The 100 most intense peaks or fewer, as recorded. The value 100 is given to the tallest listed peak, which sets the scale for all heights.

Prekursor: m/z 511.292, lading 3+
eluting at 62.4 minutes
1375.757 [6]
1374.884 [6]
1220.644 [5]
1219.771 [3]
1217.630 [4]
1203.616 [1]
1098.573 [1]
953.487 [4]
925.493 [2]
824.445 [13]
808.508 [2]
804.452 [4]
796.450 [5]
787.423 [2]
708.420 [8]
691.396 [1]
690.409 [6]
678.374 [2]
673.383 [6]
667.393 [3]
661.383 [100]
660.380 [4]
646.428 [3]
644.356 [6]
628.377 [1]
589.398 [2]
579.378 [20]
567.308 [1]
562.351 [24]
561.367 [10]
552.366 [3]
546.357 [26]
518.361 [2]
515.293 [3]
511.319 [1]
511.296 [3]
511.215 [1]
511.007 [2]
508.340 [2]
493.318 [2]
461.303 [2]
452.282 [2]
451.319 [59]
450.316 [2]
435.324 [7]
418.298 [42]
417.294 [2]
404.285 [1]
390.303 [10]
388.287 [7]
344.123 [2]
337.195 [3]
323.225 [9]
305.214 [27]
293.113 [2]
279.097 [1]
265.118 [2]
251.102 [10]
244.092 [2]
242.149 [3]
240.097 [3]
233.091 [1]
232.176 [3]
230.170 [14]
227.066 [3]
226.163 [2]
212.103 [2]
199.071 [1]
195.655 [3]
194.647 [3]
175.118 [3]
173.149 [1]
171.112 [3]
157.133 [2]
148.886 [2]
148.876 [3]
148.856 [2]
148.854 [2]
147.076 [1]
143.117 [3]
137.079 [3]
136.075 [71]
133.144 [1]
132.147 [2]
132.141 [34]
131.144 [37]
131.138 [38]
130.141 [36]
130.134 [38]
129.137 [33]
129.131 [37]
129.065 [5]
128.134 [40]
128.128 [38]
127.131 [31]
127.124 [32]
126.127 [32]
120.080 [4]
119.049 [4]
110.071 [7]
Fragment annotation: 451.319 y1+, 226.163 y1++, 579.378 y2+, 708.420 y3+, 418.298 b1+, 546.357 b2+, 661.383 b3+, 824.445 b4+, 953.487 b5+, 561.367 y2-H2O+, 562.351 y2-NH3+, 690.409 y3-H2O+, 691.396 y3-NH3+, 644.356 b3-NH3+, 390.303 a1+, 518.361 a2+, 796.450 a4+, 925.493 a5+, 244.092 int QD, 251.102 int DY-CO, 265.118 int YE-CO, 279.097 int DY, 293.113 int YE, 136.075 imm. Y, 305.214 cleaved tag, 126.127 tag reporter, 127.124 tag reporter, 127.131 tag reporter, 128.128 tag reporter, 128.134 tag reporter, 129.131 tag reporter, 129.137 tag reporter, 130.134 tag reporter, 130.141 tag reporter, 131.138 tag reporter, 131.144 tag reporter, 132.141 tag reporter, 132.147 tag reporter, 133.144 tag reporter, 137.079 imm. Y 13C
Possible identities: {"(tmtpro)-LQDYEQK(tmtpro)": "high, 99%"}
PTMs: a TMTpro tag on the N-terminus and a TMTpro tag on K7
Formula: C56[13C]14H112N12[15N]4O21
Intensity explained: 83%
Source protein: Ezrin (Ezr, P26040)
Position in protein: 351-357
Organism: Mus musculus
Stretches of unproven order: none

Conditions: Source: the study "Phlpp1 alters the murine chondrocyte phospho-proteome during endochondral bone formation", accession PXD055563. Sample species: Mus musculus. Conditions of this sample: material: chondrocytes; extract: total protein (unenriched); fraction: 02. Digestion was done with trypsin. What were the spectra measured on? Orbitrap Fusion Lumos.